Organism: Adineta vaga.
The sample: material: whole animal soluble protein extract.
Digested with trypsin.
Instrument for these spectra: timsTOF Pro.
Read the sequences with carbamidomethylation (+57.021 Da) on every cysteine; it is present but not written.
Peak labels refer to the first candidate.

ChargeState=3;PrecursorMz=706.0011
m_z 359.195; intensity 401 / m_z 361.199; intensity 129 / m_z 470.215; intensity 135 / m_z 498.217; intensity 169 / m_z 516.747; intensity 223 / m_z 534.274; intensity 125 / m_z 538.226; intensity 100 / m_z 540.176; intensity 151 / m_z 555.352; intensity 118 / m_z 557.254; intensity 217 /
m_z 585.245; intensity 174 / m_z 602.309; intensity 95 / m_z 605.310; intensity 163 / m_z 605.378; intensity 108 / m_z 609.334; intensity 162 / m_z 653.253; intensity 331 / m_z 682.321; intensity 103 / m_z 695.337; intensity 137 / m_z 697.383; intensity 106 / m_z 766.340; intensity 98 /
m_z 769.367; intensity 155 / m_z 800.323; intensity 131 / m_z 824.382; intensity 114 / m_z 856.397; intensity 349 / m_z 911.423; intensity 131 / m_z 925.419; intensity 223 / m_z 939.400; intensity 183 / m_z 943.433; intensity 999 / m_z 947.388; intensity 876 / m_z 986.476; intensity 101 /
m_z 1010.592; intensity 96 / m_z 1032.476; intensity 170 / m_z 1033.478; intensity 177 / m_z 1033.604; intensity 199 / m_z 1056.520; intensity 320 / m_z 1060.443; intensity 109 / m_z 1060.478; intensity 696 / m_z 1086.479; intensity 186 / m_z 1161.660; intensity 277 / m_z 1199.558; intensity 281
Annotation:
  359.195 y3
  498.217 int(SCLH)
  602.309 b5
  609.334 y5
  769.367 y6
  856.397 y7
  911.423 y16^2+
  925.419 y8-H2O
  943.433 y8
  947.388 b8
  1032.476 a9
  1033.478 a9 isotope
  1056.520 y9
  1060.478 b9
Candidate: FFLGHDDN(+0.98)IISSCLHPDK
Confidence: probable, 95%
Mods: deamidation on N8; Elemental formula: C94H138N24O30S; Calculated monoisotopic mass: 2114.9731 Da; Mass error: +3.9 ppm; Share of listed intensity explained: 55%; Measured neutral mass: 2114.981 Da; Residues the ladder does not order: L3-H5, D6-N8, L14-H15, P16-K18